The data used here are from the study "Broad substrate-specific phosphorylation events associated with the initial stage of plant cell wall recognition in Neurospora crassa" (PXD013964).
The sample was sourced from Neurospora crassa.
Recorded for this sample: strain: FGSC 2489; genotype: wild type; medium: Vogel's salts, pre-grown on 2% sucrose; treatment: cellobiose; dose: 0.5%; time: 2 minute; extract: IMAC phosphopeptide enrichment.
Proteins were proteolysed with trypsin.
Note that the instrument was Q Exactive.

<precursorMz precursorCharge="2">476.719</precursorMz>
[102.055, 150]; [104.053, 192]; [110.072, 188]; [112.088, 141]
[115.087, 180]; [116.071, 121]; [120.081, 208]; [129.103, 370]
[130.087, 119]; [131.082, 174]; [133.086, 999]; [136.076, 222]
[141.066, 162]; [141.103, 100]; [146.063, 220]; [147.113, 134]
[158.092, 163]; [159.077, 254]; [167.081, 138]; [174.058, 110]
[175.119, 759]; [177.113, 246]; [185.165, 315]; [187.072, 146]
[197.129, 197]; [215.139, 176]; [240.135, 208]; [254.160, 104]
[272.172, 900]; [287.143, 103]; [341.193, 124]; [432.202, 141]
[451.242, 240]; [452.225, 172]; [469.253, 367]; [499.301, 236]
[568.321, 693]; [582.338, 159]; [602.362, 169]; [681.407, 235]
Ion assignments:
imm M 104.053
imm R-NH3 112.088
a1+ 146.063
y1-NH3+ 158.092
b1+ 174.058
y1+ 175.119
y2-H2O+ 254.160
y2+ 272.172
b2+ 287.143
y3-H3PO4+ 341.193
y4-H3PO4+ 469.253
y5-H3PO4+ 568.321
y6-H3PO4+ 681.407
Sequence: [Acetyl]-MIVQS[Phospho]PR
ID confidence: very strong
PTMs: acetylation on the N-terminus and phosphorylation on S5 | Share of listed intensity explained: 41% | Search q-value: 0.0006 | Protein match: DNA polymerase epsilon subunit B (NCU10155, Q7S126) | Taxon: Neurospora crassa | Observed mass: 951.423 Da